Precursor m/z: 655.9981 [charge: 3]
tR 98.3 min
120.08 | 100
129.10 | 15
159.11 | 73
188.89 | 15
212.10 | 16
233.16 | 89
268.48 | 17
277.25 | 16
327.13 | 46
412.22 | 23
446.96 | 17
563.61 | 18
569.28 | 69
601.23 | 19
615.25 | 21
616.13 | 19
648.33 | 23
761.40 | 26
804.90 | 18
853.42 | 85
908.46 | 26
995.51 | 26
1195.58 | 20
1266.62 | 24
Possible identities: {"FLPNDLAAESFLEDEKK": "99%"}
Cleavages seen: 8 of 16 | Neutral mass: 1964.972 Da | Order not fixed by the main ion series: F1-L2, N4-L6, A8-E9, E13-K17
Fragment annotation: 120.08 = immonium F | 129.10 = y1-H2O | 212.10 = internal PN | 233.16 = a2 | 327.13 = internal PND | 569.28 = y15+++ | 648.33 = y5 | 761.40 = y6 | 804.90 = y14++ | 853.42 = y15++ | 908.46 = y7 | 995.51 = y8 | 1195.58 = y10 | 1266.62 = y11

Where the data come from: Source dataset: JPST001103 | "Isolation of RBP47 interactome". The sample is from Arabidopsis thaliana. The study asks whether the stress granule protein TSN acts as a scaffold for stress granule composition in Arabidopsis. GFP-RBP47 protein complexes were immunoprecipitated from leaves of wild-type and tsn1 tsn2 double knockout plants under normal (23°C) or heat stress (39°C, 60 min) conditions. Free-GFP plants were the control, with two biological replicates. enzyme=trypsin. Analysis was carried out on LTQ Orbitrap.